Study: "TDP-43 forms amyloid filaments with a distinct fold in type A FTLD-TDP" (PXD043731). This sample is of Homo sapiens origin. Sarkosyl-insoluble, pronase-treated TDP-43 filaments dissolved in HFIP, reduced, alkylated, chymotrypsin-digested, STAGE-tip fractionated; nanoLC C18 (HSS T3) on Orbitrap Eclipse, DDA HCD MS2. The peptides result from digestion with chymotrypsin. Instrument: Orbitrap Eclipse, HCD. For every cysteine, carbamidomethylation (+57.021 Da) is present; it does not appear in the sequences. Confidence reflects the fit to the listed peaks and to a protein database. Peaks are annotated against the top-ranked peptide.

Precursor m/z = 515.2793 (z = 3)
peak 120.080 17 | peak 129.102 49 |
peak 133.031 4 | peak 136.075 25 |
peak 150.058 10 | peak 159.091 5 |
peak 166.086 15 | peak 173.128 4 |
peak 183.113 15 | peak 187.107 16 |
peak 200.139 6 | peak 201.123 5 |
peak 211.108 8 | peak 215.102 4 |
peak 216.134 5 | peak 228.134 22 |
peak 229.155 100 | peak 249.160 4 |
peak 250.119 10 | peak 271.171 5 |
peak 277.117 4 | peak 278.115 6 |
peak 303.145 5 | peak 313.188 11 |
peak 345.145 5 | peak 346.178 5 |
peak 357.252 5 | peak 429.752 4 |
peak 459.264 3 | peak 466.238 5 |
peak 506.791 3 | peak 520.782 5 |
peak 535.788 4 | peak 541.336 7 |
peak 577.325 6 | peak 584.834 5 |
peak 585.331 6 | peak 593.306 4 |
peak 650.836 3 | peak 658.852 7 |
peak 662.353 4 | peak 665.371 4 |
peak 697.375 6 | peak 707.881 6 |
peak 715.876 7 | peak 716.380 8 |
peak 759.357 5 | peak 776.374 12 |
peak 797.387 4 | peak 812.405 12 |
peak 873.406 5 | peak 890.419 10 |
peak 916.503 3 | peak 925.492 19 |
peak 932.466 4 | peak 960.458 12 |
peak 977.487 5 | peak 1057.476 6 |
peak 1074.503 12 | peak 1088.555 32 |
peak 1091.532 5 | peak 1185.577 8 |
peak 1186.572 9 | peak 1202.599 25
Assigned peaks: 136.075 (immonium Y), 200.139 (a2), 211.108 (b2-17), 228.134 (b2), 229.155 (y2), 271.171 (y5^2), 313.188 (int(PSK)), 357.252 (y3), 520.782 (y9^2), 541.336 (y5), 577.325 (y10^2), 658.852 (y11^2), 715.876 (y12^2), 716.380 (y12^2 M+1)
Sequence: INYLDRNNPSKPL (confidence 0.99)
Mods: none; Theoretical neutral mass: 1542.8154 Da; Precursor mass error: +0.4 ppm; Bonds covered: 7 of 12; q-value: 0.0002; Protein: WD repeat-containing protein 1 (WDR1, O75083); Location: 301-313; Species: Homo sapiens; Precursor neutral mass: 1542.816 Da; Order not shown by the fragments: D5-N8, P9-S10, P12-L13